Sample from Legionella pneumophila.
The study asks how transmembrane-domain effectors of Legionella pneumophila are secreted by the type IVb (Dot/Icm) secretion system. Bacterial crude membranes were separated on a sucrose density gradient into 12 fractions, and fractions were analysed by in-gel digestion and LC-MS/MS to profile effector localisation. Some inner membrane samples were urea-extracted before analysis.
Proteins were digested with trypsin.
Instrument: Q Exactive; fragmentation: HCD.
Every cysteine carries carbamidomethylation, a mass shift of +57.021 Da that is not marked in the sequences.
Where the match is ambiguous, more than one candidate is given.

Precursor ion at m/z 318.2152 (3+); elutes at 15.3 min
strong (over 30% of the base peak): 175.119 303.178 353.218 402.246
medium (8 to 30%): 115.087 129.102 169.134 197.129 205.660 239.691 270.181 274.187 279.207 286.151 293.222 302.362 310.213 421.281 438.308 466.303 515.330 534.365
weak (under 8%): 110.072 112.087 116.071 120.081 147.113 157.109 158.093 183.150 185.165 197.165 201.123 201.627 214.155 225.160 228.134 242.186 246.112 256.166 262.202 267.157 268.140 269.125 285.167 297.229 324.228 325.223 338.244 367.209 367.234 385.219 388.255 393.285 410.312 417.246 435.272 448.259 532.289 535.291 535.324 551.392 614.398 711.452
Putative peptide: LKPVLVQR
Posterior probability: 98%
Modified residues: none
Elemental formula: C44H81N13O10
Calculated monoisotopic mass: 951.6229 Da
Error: +0.9 ppm
Matched intensity: 61%
Bond coverage: 6 of 7
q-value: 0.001
Precursor neutral mass: 951.624 Da
Peak labels:
112.087  immonium R-NH3
157.109  y1-H2O
158.093  y1-NH3
169.134  int(PV-CO)
175.119  y1
197.129  int(PV)
201.627  y3++
225.160  b2-NH3
228.134  int(VQ)
242.186  b2
285.167  y2-H2O
286.151  y2-NH3
303.178  y2
310.213  int(PVL)
325.223  int(KPV)
385.219  y3-NH3
402.246  y3
410.312  a4
421.281  b4-NH3
438.308  b4
515.330  y4
534.365  b5-NH3
551.392  b5
614.398  y5
711.452  y6